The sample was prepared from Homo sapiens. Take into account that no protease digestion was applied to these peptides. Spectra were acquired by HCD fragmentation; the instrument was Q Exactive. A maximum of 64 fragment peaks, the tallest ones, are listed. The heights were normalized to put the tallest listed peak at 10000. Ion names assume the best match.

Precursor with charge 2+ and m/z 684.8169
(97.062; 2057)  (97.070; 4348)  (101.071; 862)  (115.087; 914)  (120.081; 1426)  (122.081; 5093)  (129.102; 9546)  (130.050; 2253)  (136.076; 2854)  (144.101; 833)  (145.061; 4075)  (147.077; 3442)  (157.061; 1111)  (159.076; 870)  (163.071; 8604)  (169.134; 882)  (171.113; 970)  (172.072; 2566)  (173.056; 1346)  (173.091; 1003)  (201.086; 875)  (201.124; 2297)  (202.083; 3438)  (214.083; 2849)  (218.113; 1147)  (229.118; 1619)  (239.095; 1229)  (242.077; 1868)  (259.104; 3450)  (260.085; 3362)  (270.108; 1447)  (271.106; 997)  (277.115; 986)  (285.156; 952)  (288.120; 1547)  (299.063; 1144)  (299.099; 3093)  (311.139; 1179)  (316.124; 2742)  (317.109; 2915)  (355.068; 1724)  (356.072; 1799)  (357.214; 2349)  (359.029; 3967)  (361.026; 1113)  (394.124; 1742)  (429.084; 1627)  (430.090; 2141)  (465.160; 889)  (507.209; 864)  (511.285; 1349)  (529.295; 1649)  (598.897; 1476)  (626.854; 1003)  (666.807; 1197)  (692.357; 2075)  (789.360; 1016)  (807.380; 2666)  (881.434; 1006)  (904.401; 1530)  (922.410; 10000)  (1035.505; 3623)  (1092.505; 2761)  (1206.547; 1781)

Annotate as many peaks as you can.
ion	m/z
y2 +SG	163.071
y3 +N	277.115
b3 +KLD	357.214
b5 +TA	529.295
b6 +Y	692.357
b7 +D	807.380
b8 +D	922.410
b9 +L	1035.505
b10 +G	1092.505
b11 +N	1206.547
y2-H2O	145.061
y3-H2O	259.104
y3-NH3	260.085
y4-H2O	316.124
y4-NH3	317.109
b5-H2O	511.285
b7-H2O	789.360
b8-H2O	904.401
LG internal	171.113
GN internal	172.072
TA internal	173.091
LD-CO internal	201.124
NS internal	202.083
LD internal	229.118
LGN internal	285.156
YDD internal	394.124
AYDD internal	465.160
YDDL internal	507.209
imm Y	136.076

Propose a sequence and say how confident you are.
KLDTAYDDLGNSG
ID confidence: 0.99

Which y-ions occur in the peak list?
y2 and y3.

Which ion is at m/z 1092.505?
The ion b10 accounts for m/z 1092.505: the first 10 residues (KLDTAYDDLG), charge 1+.